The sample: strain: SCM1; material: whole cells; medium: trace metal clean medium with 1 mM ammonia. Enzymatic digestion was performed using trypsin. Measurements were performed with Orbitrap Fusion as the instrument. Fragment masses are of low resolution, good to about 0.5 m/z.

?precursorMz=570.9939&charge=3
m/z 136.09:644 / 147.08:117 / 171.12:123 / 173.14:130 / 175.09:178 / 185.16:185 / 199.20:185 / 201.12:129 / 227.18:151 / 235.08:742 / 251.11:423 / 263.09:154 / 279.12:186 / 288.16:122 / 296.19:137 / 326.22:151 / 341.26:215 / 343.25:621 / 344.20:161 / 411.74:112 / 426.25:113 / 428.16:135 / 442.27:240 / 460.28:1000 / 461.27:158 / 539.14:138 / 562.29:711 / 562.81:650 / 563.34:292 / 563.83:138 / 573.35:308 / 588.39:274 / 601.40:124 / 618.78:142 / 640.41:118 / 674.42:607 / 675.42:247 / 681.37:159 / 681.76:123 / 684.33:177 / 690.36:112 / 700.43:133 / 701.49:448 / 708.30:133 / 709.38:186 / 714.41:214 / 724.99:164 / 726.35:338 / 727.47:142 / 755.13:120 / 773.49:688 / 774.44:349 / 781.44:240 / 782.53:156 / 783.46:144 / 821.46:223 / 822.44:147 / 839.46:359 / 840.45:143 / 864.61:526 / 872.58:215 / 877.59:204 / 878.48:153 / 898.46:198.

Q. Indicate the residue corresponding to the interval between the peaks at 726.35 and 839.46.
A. The interval measures 113.11 and matches leucine or isoleucine (L/I), residue mass 113.08.

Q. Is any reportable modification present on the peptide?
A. None to report.

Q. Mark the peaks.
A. y1 +K 147.08, y4 +PSE 460.28, y5 +L 573.35, y6 +T 674.42, y7 +V 773.49, y8 +V 872.58, b2 +LA 185.16, b4 +QD 428.16, b8 726.35, b9 +L 839.46, y4-H2O 442.27, b3-NH3 296.19, b9-H2O 821.46, y4+i 461.27, y6+i 675.42, b8+i 727.47, y7+i 774.44, b9-H2O+i 822.44, b9+i 840.45

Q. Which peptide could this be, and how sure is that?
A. LAQDIAGGLVVTLPSEK (firm, 99%)